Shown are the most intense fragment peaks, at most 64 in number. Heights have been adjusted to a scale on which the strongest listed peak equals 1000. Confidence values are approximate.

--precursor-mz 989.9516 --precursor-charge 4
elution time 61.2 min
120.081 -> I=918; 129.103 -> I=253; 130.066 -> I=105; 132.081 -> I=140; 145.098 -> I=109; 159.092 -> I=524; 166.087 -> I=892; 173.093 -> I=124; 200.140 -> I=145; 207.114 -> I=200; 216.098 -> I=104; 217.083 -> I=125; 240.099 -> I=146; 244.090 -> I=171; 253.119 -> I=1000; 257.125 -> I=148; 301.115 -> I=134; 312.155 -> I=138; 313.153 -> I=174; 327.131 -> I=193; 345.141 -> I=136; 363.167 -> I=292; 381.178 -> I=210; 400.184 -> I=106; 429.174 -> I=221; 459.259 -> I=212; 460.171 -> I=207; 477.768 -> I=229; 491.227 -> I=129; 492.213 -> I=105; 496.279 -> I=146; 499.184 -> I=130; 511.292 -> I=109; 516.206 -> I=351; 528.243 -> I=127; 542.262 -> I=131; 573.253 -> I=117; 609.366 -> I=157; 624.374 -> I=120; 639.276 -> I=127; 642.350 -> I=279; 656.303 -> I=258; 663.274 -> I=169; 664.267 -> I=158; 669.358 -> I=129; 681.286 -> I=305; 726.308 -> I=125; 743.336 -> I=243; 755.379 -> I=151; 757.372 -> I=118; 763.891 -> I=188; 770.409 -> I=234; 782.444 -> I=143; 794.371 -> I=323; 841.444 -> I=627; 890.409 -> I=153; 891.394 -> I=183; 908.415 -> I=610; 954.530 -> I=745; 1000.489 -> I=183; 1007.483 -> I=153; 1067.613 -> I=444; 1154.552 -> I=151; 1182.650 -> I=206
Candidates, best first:
* TASAKPDVALLDTQDVENMSDDDGWQFVNLGDQQSF: confident
Calculated mass: 3955.7694 Da
Explained intensity: 78%
Organism: Homo sapiens
Residues whose order the peaks leave open: T1-A2, S3-K5, P6-V8, Q14-D15, V16-M19, S20-Q26, G31-Q33
Labelled peaks: Imm-F at 120.081; a2 at 145.098; Imm-W at 159.092; y1 at 166.087; b2 at 173.093; internal-AK at 200.140; internal-QS at 216.098; internal-DT at 217.083; y2 at 253.119; internal-QQ at 257.125; internal-GDQ at 301.115; internal-PDV at 312.155; b4-H2O at 313.153; internal-DTQ-H2O at 327.131; internal-DTQ at 345.141; y3-H2O at 363.167; y3 at 381.178; internal-NLGD at 400.184; internal-GDQQ at 429.174; b5 at 459.259; internal-DTQD at 460.171; b10^2 at 477.768; y4-H2O at 491.227; y4-NH3 at 492.213; internal-PDVAL at 496.279; internal-PDVALL at 609.366; b13^2 at 642.350; y6-H2O at 663.274; y6 at 681.286; b15-NH3^2 at 755.379; b15^2 at 763.891; b8 at 770.409; y7 at 794.371; b9 at 841.444; y8-H2O at 890.409; y8-NH3 at 891.394; y8 at 908.415; b10 at 954.530; b19^2 at 1000.489; y9 at 1007.483; b11 at 1067.613; y10 at 1154.552; b12 at 1182.650

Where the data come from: The sample was taken from Homo sapiens. Frag. method: HCD.